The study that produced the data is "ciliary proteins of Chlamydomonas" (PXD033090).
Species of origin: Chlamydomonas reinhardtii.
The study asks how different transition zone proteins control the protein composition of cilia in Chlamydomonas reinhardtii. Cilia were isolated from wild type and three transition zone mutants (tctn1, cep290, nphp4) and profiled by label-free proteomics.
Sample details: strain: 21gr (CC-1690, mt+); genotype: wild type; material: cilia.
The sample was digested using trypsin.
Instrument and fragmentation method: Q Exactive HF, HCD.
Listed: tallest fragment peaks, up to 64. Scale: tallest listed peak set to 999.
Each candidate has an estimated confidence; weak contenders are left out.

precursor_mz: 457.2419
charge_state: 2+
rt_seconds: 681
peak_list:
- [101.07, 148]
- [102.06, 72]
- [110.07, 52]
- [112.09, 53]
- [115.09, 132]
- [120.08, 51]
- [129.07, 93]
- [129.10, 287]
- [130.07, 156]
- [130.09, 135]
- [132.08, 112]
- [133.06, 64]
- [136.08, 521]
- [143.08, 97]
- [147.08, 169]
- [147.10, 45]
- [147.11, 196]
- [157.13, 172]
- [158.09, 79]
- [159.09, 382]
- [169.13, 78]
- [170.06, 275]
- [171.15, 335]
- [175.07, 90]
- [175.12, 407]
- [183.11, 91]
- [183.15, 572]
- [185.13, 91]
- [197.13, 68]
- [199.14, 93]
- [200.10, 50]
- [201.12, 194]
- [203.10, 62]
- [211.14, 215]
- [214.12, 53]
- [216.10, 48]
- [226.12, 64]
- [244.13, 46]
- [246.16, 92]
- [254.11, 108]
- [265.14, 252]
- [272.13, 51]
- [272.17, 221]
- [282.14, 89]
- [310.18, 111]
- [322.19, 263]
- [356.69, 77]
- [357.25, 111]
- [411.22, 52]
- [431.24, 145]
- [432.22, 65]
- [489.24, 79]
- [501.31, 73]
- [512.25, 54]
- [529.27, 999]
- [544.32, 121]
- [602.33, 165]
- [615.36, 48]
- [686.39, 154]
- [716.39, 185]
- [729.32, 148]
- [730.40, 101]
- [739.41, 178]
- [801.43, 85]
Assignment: SSPLPGAER - 0.98
Mods: none | Chemical formula: C38H64N12O14 | Calculated mass: 912.4665 Da | Mass error: +3.0 ppm | Intensity explained: 27% | Backbone bonds with an ion: 5 of 8 | Stretches of unproven order: G6-E8
Annotation:
102.06  imm(E)
112.09  imm(R-NH3)
147.08  a2
158.09  y1-NH3
175.07  b2
175.12  y1
226.12  internal PGA
244.13  a3
254.11  b3-H2O
265.14  y5++
272.13  b3
432.22  y4
512.25  y5-NH3
529.27  y5
739.41  y7